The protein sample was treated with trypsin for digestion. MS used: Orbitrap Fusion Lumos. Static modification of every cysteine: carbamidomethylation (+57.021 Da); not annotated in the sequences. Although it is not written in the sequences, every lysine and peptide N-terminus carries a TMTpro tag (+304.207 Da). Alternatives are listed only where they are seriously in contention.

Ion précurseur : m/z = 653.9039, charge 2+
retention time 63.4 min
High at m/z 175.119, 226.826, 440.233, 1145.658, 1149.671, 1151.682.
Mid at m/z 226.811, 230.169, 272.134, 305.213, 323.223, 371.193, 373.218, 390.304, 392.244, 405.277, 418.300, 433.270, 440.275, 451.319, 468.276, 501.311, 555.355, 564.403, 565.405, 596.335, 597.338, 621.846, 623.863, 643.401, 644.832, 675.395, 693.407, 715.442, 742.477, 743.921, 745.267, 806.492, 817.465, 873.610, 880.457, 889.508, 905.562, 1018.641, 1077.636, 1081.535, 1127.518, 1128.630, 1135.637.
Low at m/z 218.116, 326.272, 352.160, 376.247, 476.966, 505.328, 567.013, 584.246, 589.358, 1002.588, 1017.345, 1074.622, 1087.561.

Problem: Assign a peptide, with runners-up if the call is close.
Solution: {"ISSTLVLNR": "high, 99%"}

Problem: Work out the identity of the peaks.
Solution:
175.12	y1
501.31	y4
715.44	y6
889.51	y8
418.30	b1
505.33	b2
693.41	b4
806.49	b5
905.56	b6
1018.64	b7
272.13	y2-NH3
675.40	b4-H2O
390.30	a1
305.21	whole tag